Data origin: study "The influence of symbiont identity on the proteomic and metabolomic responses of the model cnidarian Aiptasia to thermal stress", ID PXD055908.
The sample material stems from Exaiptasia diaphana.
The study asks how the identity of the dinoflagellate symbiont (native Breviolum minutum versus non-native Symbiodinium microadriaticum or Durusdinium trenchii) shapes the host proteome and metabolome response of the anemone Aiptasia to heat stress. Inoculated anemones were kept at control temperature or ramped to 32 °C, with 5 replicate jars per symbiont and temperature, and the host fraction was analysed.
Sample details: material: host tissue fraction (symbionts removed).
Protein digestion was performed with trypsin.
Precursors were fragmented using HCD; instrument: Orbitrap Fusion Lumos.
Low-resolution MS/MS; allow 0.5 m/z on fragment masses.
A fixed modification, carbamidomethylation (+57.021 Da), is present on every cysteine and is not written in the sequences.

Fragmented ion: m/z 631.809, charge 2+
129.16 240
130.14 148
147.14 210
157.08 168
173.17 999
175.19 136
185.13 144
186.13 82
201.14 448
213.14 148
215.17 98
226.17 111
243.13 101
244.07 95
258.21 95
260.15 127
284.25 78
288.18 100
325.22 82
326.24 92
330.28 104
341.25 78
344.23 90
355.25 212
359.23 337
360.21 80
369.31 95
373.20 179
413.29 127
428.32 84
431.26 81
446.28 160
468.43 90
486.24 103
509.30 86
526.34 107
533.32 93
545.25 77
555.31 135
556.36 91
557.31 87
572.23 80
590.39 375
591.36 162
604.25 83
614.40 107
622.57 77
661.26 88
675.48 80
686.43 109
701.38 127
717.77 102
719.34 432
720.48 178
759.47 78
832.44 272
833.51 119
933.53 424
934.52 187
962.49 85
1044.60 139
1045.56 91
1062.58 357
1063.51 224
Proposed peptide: SLETLEGSSPDK (99%)
Molecular formula: C52H87N13O23
Theoretical neutral mass: 1261.6038 Da
Cleavages seen: 9 of 11
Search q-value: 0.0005
Protein: Heat shock protein 60 (A0A913XXE1)
Protein positions: 460-471
Observed mass: 1261.603 Da
Fragment annotation:
ion	m/z
a2	173.17
b2	201.14
y7	719.34
y9	933.53
y6	590.39
y10	1062.58
y3	359.23
y8	832.44
y1-H2O	129.16
y10+i	1063.51
y1	147.14
y9+i	934.52
y7+i	720.48
y6+i	591.36
y4	446.28
y7-H2O	701.38
b4-H2O	413.29
y8+i	833.51
b5-H2O	526.34
b3	330.28
y5	533.32
b4	431.26
y6-H2O	572.23
y3-H2O	341.25